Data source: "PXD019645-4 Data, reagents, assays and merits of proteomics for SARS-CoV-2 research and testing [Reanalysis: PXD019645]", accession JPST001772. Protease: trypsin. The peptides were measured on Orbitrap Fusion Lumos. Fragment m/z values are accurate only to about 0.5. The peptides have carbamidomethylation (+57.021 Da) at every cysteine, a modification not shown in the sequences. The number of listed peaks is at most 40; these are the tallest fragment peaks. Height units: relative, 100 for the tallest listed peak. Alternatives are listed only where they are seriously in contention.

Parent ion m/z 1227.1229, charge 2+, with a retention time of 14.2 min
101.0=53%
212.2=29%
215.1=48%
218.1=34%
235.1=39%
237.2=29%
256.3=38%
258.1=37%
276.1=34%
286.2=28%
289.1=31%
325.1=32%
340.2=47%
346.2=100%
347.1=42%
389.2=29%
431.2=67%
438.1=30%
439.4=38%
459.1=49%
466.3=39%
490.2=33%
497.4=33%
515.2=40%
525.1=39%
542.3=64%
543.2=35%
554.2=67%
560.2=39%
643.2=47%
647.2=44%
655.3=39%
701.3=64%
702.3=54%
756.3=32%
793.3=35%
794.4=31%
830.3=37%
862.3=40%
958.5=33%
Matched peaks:
| m/z | ion |
|---|---|
| 276.1 | y(2) +EK |
| 389.2 | y(3) +L |
| 793.3 | y(6) +FQE |
| 218.1 | b(2) +GC |
| 346.2 | b(3) +Q |
| 459.1 | b(4) +L |
| 560.2 | b(5) +T |
| 655.3 | b(6)-18 |
| 756.3 | b(7)-18 |
Peptide: GCQLTITFSVPNKDVFQELEK
Confidence: fairly high
Modified residues: only the fixed ones
Calculated monoisotopic mass: 2452.2308 Da
Error: +0.2 ppm
Intensity explained: 23%
Bond coverage: 7 of 20
Measured neutral mass: 2452.231 Da
Order not shown by the fragments: G1-C2, I6-V15, F16-E18, E20-K21